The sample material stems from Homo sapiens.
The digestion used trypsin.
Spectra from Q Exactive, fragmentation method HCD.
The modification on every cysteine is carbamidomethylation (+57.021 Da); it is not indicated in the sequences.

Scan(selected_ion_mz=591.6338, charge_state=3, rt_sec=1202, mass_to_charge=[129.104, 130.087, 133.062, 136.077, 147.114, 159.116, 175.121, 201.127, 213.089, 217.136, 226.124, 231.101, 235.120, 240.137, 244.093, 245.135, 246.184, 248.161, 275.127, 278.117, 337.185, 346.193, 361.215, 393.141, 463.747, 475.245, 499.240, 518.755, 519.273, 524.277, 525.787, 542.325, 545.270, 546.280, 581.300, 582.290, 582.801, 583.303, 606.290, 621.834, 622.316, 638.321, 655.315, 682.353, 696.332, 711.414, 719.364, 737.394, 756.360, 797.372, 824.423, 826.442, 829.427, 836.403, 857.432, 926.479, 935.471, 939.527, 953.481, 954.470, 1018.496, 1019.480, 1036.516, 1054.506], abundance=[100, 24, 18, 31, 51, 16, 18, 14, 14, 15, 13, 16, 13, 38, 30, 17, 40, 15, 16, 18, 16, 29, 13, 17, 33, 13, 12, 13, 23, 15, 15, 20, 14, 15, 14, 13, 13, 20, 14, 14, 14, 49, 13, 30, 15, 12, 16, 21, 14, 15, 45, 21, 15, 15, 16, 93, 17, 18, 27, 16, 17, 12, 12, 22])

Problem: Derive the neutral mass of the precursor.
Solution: A neutral mass of 1771.880 Da follows from (m/z − 1.00728) × 3.

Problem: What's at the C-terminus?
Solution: Lysine, symbol K.

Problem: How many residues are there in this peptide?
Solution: It has 15 residues.

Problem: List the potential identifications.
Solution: FPHHSITESVNYDVK - 0.99

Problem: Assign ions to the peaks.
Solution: y1-H2O (129.104); y1 (147.114); y5 (638.321); y7 (824.423); y2 (246.184); Imm-Y (136.077); y8 (953.481); y1-NH3 (130.087); y9 (1054.506); y6 (737.394); y8-H2O (935.471); b9-H2O (1018.496); b2 (245.135); b6 (719.364); a2 (217.136); y4 (524.277); y12++ (696.332); b5 (606.290); y13-NH3++ (756.360); b9++ (518.755); int. HHSI (475.245); y3 (361.215); b9 (1036.516)

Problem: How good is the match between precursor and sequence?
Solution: +15.0 ppm, based on a calculated m/z of 591.6249.

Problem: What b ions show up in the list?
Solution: b2, b5, b6 and b9.

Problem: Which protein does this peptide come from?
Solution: Nuclear pore complex protein Nup133 (NUP133, Q8WUM0), residues 68 to 82.